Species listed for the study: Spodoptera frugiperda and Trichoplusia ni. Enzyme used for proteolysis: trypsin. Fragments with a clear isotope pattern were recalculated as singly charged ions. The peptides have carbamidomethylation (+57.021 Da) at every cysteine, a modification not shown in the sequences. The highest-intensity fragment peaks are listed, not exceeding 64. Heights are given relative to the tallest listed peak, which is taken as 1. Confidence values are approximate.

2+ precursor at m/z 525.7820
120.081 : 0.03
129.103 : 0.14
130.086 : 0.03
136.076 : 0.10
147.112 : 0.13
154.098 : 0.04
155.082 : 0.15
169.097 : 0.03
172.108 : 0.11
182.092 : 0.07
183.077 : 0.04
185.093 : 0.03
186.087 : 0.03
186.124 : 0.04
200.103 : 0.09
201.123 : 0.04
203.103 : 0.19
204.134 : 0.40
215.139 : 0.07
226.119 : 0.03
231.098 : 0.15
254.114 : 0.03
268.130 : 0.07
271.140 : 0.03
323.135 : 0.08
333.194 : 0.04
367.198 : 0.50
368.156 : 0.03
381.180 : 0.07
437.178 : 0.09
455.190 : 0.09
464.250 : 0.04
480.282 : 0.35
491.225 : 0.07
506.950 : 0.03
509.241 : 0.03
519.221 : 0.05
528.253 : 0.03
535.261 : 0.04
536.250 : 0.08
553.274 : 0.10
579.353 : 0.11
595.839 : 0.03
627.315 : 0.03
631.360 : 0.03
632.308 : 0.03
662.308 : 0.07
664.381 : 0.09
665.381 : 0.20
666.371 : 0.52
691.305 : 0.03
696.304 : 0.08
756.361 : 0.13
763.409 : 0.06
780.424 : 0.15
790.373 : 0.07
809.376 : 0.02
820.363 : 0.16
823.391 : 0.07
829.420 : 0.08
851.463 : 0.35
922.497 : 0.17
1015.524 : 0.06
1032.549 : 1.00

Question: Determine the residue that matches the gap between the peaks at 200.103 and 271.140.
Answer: The residue mass of alanine (A) is 71.037, which matches the gap of 71.037.

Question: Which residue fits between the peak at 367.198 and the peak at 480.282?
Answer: A difference of 113.084 is observed; it matches leucine or isoleucine (L/I), residue mass 113.084.

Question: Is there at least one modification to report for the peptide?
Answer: No modification to report.

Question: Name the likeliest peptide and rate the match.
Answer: QAANSVLYGK (prob. 0.99)

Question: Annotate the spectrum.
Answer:
y3: 367.20
y2: 204.13
y4: 480.28
y8: 851.46
y9: 922.50
y7: 780.42
y1-H2O: 129.10
y1: 147.11
a2: 172.11
y5: 579.35
immonium Y: 136.08
b6-H2O: 553.27
b2: 200.10
b5-NH3: 455.19
b8-H2O: 829.42
b2-H2O: 182.09
y2-H2O: 186.12
b2-NH3: 183.08
b3-NH3: 254.11
y1-NH3: 130.09
b4-NH3: 368.16
internal AN: 186.09
b3: 271.14

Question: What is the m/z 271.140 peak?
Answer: m/z 271.140, ion b3, the first 3 residues (QAA), charge 1+.

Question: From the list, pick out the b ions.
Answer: b2 and b3.

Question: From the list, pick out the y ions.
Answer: y1, y2, y3, y4, y5, y7, y8 and y9.